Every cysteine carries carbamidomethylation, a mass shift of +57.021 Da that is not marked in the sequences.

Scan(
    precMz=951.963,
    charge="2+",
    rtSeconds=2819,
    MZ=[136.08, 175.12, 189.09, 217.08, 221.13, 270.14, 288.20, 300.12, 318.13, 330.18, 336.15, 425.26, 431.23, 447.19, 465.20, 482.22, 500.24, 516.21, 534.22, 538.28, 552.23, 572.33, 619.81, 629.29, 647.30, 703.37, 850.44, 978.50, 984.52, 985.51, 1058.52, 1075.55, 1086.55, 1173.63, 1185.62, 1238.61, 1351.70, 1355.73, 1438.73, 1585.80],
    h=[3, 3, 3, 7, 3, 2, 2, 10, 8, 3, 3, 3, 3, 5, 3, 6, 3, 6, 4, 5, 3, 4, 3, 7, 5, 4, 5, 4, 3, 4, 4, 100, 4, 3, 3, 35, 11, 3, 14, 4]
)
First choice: SETFSLYPQFMFHLR
Match confidence: near certain
Next best: none
Explained intensity: 83%
Source protein: Protein transport protein Sec23A (SEC23A, Q15436)
Species: Homo sapiens
Measured neutral mass: 1901.911 Da
Order taken from the database: S1-E2
Identified fragments: 136.08: immonium Y, 175.12: y1, 189.09: a2, 217.08: b2, 288.20: y2, 300.12: b3-H2O, 318.13: b3, 336.15: internal TFS, 425.26: y3, 447.19: b4-H2O, 465.20: b4, 534.22: b5-H2O, 538.28: y8^2, 552.23: b5, 572.33: y4, 619.81: y9^2, 647.30: b6-H2O, 703.37: y5, 850.44: y6, 978.50: y7, 1058.52: y8-NH3, 1075.55: y8, 1238.61: y9, 1351.70: y10, 1438.73: y11, 1585.80: y12

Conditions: Sample from Homo sapiens. Experimental condition: run type: fraction series; strain: Hep3B; material: cells; health: hepatocellular carcinoma; method: Q Exactive, data-dependent LC-MS/MS; fraction: fraction 18. Fragment ions were generated by HCD.